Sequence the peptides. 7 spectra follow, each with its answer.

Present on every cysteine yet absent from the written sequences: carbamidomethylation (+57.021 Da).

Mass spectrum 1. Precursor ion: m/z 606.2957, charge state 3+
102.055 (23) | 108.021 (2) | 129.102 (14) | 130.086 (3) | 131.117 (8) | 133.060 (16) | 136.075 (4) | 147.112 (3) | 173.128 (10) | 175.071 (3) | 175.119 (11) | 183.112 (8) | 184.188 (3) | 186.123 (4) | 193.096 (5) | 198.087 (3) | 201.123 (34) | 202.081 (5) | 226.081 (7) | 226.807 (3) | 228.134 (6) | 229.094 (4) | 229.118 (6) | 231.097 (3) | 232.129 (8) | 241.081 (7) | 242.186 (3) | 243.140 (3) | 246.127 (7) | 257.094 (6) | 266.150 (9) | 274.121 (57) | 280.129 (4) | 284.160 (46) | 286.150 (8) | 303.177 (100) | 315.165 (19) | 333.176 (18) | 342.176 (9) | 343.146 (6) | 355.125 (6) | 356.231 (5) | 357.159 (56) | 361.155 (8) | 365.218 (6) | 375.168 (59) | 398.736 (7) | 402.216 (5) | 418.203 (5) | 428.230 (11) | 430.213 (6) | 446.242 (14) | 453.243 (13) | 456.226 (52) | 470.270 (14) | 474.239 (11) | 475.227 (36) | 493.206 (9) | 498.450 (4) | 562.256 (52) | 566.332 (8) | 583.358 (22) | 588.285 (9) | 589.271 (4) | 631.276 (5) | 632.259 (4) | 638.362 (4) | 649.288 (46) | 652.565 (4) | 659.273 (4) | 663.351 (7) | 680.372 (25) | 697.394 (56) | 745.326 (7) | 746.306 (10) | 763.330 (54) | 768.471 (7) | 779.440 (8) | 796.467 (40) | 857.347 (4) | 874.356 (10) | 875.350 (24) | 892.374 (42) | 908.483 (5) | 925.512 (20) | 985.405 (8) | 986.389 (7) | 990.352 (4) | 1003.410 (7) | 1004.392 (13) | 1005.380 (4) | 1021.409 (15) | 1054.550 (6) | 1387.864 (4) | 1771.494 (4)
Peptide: KINNLNVEENSSGDQR 99%
Monoisotopic mass: 1815.8711 Da
Cleavages seen: 14 of 15
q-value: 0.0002
Residues whose order the peaks leave open: K1-I2
Matched peaks: 175.119 -> y1, 303.177 -> y2, 418.203 -> y3, 475.227 -> y4, 562.256 -> y5, 649.288 -> y6, 763.330 -> y7, 892.374 -> y8, 1021.409 -> y9, 242.186 -> b2, 356.231 -> b3, 470.270 -> b4, 583.358 -> b5, 697.394 -> b6, 796.467 -> b7, 398.736 -> b7++, 925.512 -> b8, 1054.550 -> b9, 286.150 -> y2-NH3, 631.276 -> y6-H2O, 632.259 -> y6-NH3, 745.326 -> y7-H2O, 746.306 -> y7-NH3, 874.356 -> y8-H2O, 875.350 -> y8-NH3, 1003.410 -> y9-H2O, 1004.392 -> y9-NH3, 453.243 -> b4-NH3, 566.332 -> b5-NH3, 680.372 -> b6-NH3, 779.440 -> b7-NH3, 908.483 -> b8-NH3, 768.471 -> a7, 175.071 -> internal SS, 201.123 -> internal VE-CO, 202.081 -> internal NS, 228.134 -> internal IN, 229.094 -> internal NN, 229.118 -> internal VE, 342.176 -> internal INN, 102.055 -> imm. E

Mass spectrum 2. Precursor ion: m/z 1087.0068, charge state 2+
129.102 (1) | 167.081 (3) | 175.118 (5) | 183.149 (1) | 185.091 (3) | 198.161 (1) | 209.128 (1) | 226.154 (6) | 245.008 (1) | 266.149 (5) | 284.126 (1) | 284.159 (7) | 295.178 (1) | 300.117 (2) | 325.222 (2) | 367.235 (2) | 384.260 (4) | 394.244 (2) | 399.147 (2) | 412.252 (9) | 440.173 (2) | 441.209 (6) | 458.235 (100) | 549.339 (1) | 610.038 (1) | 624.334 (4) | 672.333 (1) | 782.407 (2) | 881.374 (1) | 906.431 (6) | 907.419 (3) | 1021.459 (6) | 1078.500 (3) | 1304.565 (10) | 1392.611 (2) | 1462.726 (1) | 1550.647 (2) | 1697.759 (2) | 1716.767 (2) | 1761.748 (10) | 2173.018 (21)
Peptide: KPSVPDSASPADDSFVDPGER 99%
Monoisotopic mass: 2171.9971 Da
Cleavages seen: 10 of 20
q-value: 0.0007
Residues whose order the peaks leave open: K1-P2, S3-V4, P5-D6, S7-A8, P10-D12, S14-F15, V16-D17, P18-E20
Matched peaks: 175.118 -> y1, 458.235 -> y4, 672.333 -> y6, 906.431 -> y8, 1021.459 -> y9, 1304.565 -> y12, 1761.748 -> y17, 881.374 -> y17++, 226.154 -> b2, 412.252 -> b4, 624.334 -> b6, 782.407 -> b8, 441.209 -> y4-NH3, 209.128 -> b2-NH3, 295.178 -> b3-H2O, 394.244 -> b4-H2O, 1697.759 -> b17-H2O, 198.161 -> a2, 384.260 -> a4, 1078.500 -> precursor-NH3++, 167.081 -> internal PS-H2O, 185.091 -> internal PS, 266.149 -> internal PSV-H2O, 284.126 -> internal PAD, 284.159 -> internal PSV, 300.117 -> internal PDS, 399.147 -> internal PADD

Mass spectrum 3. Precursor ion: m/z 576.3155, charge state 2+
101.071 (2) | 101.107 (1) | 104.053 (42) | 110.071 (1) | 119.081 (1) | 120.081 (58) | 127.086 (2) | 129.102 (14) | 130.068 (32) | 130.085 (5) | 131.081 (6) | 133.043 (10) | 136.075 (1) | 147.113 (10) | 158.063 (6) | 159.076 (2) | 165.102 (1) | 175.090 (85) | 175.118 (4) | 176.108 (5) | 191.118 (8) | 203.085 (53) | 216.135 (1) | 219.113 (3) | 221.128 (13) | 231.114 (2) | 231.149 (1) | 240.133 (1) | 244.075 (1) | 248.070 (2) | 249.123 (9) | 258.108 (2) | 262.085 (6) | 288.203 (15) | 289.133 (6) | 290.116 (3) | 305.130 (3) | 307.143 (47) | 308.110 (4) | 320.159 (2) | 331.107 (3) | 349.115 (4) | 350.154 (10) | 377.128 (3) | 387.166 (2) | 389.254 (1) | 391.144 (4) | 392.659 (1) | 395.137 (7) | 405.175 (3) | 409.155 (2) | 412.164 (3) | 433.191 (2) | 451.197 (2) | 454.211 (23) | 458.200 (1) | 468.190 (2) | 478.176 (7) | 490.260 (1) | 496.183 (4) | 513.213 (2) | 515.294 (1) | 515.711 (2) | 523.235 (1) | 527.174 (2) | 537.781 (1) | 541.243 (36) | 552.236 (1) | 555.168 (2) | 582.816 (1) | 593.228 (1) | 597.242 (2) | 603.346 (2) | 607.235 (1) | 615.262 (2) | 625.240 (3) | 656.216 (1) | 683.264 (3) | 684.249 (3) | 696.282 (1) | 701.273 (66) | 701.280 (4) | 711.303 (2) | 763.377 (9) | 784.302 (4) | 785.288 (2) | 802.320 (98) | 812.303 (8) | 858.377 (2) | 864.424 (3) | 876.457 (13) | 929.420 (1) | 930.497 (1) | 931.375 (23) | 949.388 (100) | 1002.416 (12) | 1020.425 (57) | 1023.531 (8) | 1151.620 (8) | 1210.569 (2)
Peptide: KFICISDLR 90%
Monoisotopic mass: 1150.6169 Da
Cleavages seen: 7 of 8
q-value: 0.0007
Residues whose order the peaks leave open: S6-D7
Matched peaks: 175.118 -> y1, 288.203 -> y2, 490.260 -> y4, 603.346 -> y5, 763.377 -> y6, 876.457 -> y7, 1023.531 -> y8, 389.254 -> b3, 864.424 -> b7, 101.107 -> a1, 1151.620 -> precursor, 120.081 -> imm. F, 133.043 -> imm. C(cam)

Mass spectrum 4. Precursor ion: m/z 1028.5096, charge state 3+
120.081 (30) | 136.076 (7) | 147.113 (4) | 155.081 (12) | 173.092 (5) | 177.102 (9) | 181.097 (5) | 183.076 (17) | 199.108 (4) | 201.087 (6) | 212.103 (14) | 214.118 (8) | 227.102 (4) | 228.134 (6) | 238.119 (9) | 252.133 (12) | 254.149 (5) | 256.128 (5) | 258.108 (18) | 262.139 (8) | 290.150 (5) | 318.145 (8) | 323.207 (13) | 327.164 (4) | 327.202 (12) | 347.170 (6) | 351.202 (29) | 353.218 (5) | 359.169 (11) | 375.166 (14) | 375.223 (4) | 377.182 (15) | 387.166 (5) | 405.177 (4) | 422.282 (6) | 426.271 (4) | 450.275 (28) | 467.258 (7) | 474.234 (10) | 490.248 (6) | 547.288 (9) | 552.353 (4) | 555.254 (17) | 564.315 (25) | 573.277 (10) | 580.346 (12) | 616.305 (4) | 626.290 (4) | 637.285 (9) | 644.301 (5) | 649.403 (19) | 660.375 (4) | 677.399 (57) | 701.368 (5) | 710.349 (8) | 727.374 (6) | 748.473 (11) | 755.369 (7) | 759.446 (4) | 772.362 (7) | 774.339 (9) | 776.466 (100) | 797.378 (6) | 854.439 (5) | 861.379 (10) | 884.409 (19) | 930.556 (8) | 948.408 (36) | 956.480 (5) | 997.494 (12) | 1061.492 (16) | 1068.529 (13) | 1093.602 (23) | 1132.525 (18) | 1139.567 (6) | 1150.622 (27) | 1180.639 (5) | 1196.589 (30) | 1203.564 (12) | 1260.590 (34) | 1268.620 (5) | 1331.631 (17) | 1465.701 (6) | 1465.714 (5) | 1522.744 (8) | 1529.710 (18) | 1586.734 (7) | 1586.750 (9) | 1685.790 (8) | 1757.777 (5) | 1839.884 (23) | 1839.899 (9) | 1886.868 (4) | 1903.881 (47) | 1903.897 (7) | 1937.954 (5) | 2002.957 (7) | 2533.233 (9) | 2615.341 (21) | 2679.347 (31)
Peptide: EAGFPPGVVNIVPGYGPTAGAAISSHM[Oxidation]DIDK 99%
Monoisotopic mass: 3082.5070 Da
Cleavages seen: 22 of 30
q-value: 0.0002
Residues whose order the peaks leave open: E1-A2, P5-V8, N10-I11, P13-Y15, P17-T18
Matched peaks: 147.113 -> y1, 262.139 -> y2, 375.223 -> y3, 490.248 -> y4, 637.285 -> y5, 774.339 -> y6, 861.379 -> y7, 948.408 -> y8, 1061.492 -> y9, 1132.525 -> y10, 1203.564 -> y11, 1260.590 -> y12, 1331.631 -> y13, 1529.710 -> y15, 1586.750 -> y16, 1903.881 -> y19, 2002.957 -> y20, 2679.347 -> y27, 201.087 -> b2, 258.108 -> b3, 405.177 -> b4, 755.369 -> b8, 854.439 -> b9, 1180.639 -> b12, 710.349 -> y6-CH4SO, 797.378 -> y7-CH4SO, 884.409 -> y8-CH4SO, 997.494 -> y9-CH4SO, 1068.529 -> y10-CH4SO, 1139.567 -> y11-CH4SO, 1196.589 -> y12-CH4SO, 1522.744 -> y16-CH4SO, 1839.884 -> y19-CH4SO, 1886.868 -> y19-NH3, 2615.341 -> y27-CH4SO, 183.076 -> b2-H2O, 387.166 -> b4-H2O, 173.092 -> a2, 377.182 -> a4, 727.374 -> a8, 238.119 -> internal GPT-H2O, 252.133 -> internal PPG, 254.149 -> internal PGV, 256.128 -> internal GPT, 318.145 -> internal PGY, 327.164 -> internal GPTA, 327.202 -> internal VNI, 351.202 -> internal PPGV, 353.218 -> internal PGVV, 375.166 -> internal PGYG, 426.271 -> internal VVNI, 467.258 -> internal PGVVN, 564.315 -> internal PPGVVN, 580.346 -> internal PGVVNI, 120.081 -> imm. F, 136.076 -> imm. Y

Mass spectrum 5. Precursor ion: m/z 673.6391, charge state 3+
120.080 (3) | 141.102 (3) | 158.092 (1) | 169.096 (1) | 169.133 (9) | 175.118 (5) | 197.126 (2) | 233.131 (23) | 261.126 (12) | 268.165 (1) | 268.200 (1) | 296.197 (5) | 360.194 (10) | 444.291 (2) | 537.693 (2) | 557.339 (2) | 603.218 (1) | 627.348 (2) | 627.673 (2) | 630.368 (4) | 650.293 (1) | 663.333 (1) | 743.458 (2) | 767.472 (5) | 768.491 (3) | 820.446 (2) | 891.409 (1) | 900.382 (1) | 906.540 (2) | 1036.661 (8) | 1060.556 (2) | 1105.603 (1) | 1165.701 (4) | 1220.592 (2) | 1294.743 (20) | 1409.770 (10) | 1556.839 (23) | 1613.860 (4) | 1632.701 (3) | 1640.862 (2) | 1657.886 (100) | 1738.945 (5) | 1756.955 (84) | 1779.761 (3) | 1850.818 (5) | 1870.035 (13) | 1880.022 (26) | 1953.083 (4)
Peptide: APAFCDHCGEMLWGLVR 90%
Monoisotopic mass: 2017.8961 Da
Cleavages seen: 9 of 16
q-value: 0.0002
Residues whose order the peaks leave open: A1-P2, C5-H7, G9-M11, G14-V16
Matched peaks: 175.118 -> y1, 444.291 -> y4, 630.368 -> y5, 743.458 -> y6, 1060.556 -> y9, 1220.592 -> y10, 1632.701 -> y13, 1779.761 -> y14, 1850.818 -> y15, 169.096 -> b2, 158.092 -> y1-NH3, 141.102 -> a2, 120.080 -> imm. F

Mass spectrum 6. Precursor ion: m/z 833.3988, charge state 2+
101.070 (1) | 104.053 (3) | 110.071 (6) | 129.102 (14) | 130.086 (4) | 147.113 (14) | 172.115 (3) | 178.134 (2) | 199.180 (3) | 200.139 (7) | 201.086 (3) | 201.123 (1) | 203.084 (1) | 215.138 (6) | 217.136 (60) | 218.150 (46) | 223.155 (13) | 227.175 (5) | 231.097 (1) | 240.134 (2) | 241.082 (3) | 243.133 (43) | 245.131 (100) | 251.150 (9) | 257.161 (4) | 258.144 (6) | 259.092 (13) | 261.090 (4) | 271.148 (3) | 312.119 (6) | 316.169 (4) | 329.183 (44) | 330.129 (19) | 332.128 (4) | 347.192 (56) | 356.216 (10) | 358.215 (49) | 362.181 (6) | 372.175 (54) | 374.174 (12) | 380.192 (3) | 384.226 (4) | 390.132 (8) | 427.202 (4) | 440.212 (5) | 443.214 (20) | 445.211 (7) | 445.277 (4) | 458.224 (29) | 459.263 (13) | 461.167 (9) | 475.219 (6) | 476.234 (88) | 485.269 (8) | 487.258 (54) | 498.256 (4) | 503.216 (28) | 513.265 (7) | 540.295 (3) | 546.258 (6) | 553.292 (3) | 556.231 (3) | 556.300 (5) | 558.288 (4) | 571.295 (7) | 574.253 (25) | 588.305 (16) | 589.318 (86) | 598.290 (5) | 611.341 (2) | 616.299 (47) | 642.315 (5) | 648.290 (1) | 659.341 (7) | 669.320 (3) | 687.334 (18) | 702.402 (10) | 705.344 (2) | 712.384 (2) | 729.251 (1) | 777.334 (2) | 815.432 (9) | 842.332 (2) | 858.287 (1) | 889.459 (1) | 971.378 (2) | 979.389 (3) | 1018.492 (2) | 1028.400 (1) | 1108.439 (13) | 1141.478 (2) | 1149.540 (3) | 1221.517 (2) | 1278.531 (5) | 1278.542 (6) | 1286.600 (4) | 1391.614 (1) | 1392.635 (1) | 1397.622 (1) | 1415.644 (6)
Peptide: HIEHMESDELGLQK 90%
Monoisotopic mass: 1664.7828 Da
Cleavages seen: 11 of 13
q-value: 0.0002
Residues whose order the peaks leave open: H1-I2, S7-D8
Matched peaks: 147.113 -> y1, 445.277 -> y4, 889.459 -> y8, 1018.492 -> y9, 1149.540 -> y10, 1286.600 -> y11, 1415.644 -> y12, 251.150 -> b2, 380.192 -> b3, 648.290 -> b5, 777.334 -> b6, 979.389 -> b8, 1108.439 -> b9, 1221.517 -> b10, 1278.542 -> b11, 1391.614 -> b12, 129.102 -> y1-H2O, 130.086 -> y1-NH3, 257.161 -> y2-H2O, 258.144 -> y2-NH3, 1397.622 -> y12-H2O, 362.181 -> b3-H2O, 223.155 -> a2, 101.070 -> imm. Q, 104.053 -> imm. M, 110.071 -> imm. H

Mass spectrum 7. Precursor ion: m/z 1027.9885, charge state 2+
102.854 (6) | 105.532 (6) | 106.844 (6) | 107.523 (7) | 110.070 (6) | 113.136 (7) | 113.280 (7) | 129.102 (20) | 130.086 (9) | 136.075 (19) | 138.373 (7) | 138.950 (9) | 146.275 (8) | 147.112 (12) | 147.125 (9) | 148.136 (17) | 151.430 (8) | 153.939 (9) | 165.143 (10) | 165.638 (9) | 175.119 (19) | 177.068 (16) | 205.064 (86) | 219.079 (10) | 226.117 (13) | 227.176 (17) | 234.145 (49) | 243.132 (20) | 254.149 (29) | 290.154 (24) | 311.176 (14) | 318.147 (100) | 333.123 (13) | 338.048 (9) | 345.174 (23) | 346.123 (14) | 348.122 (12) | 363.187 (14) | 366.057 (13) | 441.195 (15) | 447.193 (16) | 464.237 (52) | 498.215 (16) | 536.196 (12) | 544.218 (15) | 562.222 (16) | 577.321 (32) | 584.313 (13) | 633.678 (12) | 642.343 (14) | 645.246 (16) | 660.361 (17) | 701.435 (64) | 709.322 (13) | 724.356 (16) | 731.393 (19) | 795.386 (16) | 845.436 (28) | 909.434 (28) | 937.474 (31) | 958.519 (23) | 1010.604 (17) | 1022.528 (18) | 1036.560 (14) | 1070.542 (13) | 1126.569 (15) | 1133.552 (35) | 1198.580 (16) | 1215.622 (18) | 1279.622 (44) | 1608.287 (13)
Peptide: M[Oxidation]GLEDTLEQLNAM[Oxidation]ITESK 99%
Monoisotopic mass: 2053.9548 Da
Cleavages seen: 14 of 17
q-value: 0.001
Residues whose order the peaks leave open: M1-G2, T6-L7, E8-Q9
Matched peaks: 147.112 -> y1, 234.145 -> y2, 363.187 -> y3, 464.237 -> y4, 577.321 -> y5, 724.356 -> y6, 795.386 -> y7, 909.434 -> y8, 1022.528 -> y9, 1279.622 -> y11, 205.064 -> b2, 318.147 -> b3, 447.193 -> b4, 562.222 -> b5, 129.102 -> y1-H2O, 130.086 -> y1-NH3, 345.174 -> y3-H2O, 660.361 -> y6-CH4SO, 731.393 -> y7-CH4SO, 845.436 -> y8-CH4SO, 958.519 -> y9-CH4SO, 1133.552 -> y10-NH3, 1215.622 -> y11-CH4SO, 254.149 -> b3-CH4SO, 645.246 -> b6-H2O, 177.068 -> a2, 290.154 -> a3, 219.079 -> internal AM[Oxidation], 243.132 -> internal LE, 333.123 -> internal NAM[Oxidation], 346.123 -> internal EDT

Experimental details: Digested with trypsin. The mass spectrometer was Orbitrap Fusion Lumos.